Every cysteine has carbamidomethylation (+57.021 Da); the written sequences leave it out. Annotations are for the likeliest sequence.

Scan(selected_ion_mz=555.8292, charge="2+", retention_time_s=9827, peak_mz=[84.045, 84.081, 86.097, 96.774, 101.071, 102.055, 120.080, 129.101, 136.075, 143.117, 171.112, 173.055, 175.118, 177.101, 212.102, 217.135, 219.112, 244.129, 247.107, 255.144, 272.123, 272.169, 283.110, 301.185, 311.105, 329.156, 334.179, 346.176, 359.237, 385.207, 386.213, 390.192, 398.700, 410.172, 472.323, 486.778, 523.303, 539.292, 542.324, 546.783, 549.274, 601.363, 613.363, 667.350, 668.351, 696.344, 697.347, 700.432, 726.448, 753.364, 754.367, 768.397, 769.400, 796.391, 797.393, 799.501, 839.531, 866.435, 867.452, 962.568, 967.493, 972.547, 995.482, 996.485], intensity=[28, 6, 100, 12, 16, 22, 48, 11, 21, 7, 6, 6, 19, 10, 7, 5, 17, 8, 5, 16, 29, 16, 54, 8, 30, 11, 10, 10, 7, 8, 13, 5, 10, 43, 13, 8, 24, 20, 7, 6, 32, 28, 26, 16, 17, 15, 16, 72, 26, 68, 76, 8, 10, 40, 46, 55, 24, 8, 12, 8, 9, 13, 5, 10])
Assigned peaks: 84.05 = Q-NH3 immonium | 84.08 = K-NH3 immonium | 86.10 = L/I immonium | 101.07 = Q immonium | 129.10 = y1-H2O | 173.06 = b2 | 244.13 = a3 | 272.12 = b3 | 301.19 = y3 | 385.21 = b4 | 542.32 = y5 | 613.36 = y6 | 726.45 = y7 | 839.53 = y8
Best match: DGVLLALQGPK, very strong, 99%
Mods: none
Bonds covered: 6 of 10
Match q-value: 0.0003

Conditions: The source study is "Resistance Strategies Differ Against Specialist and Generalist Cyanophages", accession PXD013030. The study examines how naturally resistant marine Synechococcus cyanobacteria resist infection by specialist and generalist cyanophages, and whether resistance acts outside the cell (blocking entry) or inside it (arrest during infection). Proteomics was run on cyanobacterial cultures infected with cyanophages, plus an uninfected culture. Experimental condition: organism: Synechococcus; treatment: cyanophage infection. The proteins underwent trypsin digestion. Mass spectrometer Q Exactive, fragmentation HCD.